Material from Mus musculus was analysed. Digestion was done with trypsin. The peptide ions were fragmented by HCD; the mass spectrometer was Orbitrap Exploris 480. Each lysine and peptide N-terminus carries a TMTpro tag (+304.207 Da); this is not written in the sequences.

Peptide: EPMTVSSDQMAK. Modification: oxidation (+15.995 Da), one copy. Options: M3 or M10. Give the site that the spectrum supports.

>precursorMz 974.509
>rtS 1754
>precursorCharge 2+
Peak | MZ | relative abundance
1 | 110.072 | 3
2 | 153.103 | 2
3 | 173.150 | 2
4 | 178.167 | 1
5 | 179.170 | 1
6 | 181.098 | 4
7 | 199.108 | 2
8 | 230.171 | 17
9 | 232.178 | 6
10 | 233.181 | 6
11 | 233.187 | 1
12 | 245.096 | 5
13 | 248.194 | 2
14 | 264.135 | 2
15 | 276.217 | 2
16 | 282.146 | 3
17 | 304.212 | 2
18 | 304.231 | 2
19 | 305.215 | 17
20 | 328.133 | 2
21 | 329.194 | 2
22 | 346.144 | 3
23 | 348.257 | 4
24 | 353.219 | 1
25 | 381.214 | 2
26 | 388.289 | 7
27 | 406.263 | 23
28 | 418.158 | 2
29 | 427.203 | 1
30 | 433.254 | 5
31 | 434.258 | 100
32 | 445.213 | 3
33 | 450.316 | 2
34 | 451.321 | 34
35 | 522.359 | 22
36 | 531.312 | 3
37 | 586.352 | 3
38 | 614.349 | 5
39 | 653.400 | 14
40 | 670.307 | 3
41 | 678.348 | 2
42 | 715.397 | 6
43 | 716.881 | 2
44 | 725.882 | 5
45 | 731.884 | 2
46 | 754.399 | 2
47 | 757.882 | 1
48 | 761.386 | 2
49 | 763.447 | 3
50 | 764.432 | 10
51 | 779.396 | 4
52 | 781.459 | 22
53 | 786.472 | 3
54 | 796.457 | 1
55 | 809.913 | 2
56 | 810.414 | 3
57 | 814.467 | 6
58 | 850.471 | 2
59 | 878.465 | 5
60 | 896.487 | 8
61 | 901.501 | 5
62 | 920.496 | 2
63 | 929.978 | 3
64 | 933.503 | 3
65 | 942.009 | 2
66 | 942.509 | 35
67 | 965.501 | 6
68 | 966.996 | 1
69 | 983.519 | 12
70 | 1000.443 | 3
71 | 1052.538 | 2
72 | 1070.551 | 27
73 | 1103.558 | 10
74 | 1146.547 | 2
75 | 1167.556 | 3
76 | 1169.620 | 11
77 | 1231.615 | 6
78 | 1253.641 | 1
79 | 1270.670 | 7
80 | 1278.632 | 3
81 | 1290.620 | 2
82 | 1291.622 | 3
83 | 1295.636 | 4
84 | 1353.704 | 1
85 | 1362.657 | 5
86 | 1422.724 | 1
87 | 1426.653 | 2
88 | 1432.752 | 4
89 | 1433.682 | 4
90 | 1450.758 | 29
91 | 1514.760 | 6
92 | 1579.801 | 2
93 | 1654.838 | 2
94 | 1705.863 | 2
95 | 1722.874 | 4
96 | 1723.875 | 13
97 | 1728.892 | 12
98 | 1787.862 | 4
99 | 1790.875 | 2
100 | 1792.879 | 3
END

The site is M3, and the peptide is written EPM[Oxidation]TVSSDQMAK. The site that agrees with y3 at 653.400, y4 at 781.459 and y7 at 1070.551 is M3 and not M10.

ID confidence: almost certain
Fragment ions: 451.321 = y1, 522.359 = y2, 653.400 = y3, 781.459 = y4, 896.487 = y5, 983.519 = y6, 1070.551 = y7, 1169.620 = y8, 1270.670 = y9, 1514.760 = y11, 757.882 = y11^2+, 434.258 = b1, 531.312 = b2, 678.348 = b3, 779.396 = b4, 878.465 = b5, 965.501 = b6, 1052.538 = b7, 1167.556 = b8, 1426.653 = b10, 763.447 = y4-H2O, 764.432 = y4-NH3, 1253.641 = y9-NH3, 1353.704 = y10-CH4SO, 1450.758 = y11-CH4SO, 725.882 = y11-CH4SO^2+, 614.349 = b3-CH4SO, 715.397 = b4-CH4SO, 761.386 = b4-H2O, 814.467 = b5-CH4SO, 901.501 = b6-CH4SO, 1103.558 = b8-CH4SO, 1231.615 = b9-CH4SO, 1362.657 = b10-CH4SO, 406.263 = a1, 850.471 = a5, 942.509 = prec-CH4SO^2+, 245.096 = int PM[Oxidation], 328.133 = int PM[Oxidation]T-H2O, 346.144 = int PM[Oxidation]T, 418.158 = int SSDQ, 445.213 = int PM[Oxidation]TV, 305.215 = cleaved tag